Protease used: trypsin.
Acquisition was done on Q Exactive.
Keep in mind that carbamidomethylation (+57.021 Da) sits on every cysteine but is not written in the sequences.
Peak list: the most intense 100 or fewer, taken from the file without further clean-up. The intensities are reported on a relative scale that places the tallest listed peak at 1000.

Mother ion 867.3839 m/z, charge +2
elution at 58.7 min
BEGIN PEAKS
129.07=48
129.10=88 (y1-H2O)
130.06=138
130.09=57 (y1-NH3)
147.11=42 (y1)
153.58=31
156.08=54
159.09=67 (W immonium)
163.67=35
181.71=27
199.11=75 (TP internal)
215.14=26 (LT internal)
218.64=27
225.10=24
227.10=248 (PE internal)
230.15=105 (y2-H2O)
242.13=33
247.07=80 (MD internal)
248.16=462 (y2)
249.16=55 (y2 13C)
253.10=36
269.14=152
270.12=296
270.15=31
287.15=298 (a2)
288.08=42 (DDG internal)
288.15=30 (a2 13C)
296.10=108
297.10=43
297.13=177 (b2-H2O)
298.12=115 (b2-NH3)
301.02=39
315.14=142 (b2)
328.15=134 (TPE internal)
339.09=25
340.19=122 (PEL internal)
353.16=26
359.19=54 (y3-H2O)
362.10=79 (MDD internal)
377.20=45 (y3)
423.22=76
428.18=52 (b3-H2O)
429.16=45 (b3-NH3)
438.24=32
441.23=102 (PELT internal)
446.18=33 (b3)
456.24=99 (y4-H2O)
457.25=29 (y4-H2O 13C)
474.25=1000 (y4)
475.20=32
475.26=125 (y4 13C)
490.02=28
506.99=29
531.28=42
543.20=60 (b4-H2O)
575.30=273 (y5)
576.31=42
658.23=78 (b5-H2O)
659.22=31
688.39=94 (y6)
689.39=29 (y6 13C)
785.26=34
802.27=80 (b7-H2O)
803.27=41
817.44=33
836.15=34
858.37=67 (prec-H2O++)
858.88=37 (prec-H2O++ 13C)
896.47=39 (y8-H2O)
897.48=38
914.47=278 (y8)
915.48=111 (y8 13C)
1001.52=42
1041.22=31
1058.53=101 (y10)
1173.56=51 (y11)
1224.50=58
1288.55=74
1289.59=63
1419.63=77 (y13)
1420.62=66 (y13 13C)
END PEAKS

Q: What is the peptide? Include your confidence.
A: QWMDDGSPELTPETK
Estimated probability: 99%
Other candidates: nothing close

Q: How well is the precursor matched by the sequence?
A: We calculate m/z 867.3880, so the error is -4.7 ppm.

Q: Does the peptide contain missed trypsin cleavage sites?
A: No missed sites.